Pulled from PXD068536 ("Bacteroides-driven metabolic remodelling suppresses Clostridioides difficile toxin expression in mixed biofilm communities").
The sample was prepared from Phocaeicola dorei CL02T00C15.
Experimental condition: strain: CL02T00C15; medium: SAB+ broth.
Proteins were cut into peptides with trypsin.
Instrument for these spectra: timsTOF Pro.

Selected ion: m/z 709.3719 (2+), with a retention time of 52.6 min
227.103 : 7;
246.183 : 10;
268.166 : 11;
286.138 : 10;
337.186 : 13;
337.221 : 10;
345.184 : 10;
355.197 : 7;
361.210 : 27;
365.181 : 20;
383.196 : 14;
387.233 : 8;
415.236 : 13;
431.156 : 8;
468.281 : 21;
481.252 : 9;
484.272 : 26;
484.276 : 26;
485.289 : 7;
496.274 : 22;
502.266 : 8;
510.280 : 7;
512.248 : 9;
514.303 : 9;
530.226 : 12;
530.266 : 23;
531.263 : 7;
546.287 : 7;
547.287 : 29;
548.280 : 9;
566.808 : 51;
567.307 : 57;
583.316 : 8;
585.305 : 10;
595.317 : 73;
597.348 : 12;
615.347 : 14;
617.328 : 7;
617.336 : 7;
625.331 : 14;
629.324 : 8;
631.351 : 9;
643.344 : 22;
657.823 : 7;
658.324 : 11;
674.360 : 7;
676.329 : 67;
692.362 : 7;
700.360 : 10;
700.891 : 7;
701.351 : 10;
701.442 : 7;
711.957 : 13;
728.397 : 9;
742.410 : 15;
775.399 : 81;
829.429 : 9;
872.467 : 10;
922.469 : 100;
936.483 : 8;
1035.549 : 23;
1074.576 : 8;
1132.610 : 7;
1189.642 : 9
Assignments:
y2+ +VK 246.183
y3+ +D 361.210
y4+ +W 547.287
y5+ +E 676.329
y6+ +V 775.399
y7+ +F 922.469
y8+ +L 1035.549
y9+ +P 1132.610
y9++ 566.808
y10+ +G 1189.642
y10++ 595.317
b3+ +LDG 286.138
b4+ +P 383.196
b5+ +L 496.274
b6+ +F 643.344
b7+ +V 742.410
y4-NH3+ 530.266
y5-H2O+ 658.324
b4-H2O+ 365.181
b6-H2O+ 625.331
a4+ 355.197
a5+ 468.281
a6+ 615.347
precursor-H2O++ 700.360
internal-GPL 268.166
internal-GPLF 415.236
internal-EWD 431.156
internal-VEWD 530.226
y9++ 13C 567.307
First choice: LDGPLFVEWDVK (prob. 99%)
Modifications: none
Molecular formula: C68H100N14O19
Calculated mass: 1416.7289 Da
Explained intensity: 70%
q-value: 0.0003
Source protein: Lipoprotein (E1J06_13170, A0AAX2R576)
Position in protein: 252-263
Taxon: Phocaeicola dorei
Neutral mass: 1416.729 Da
Residues whose order the peaks leave open: L1-D2, V11-K12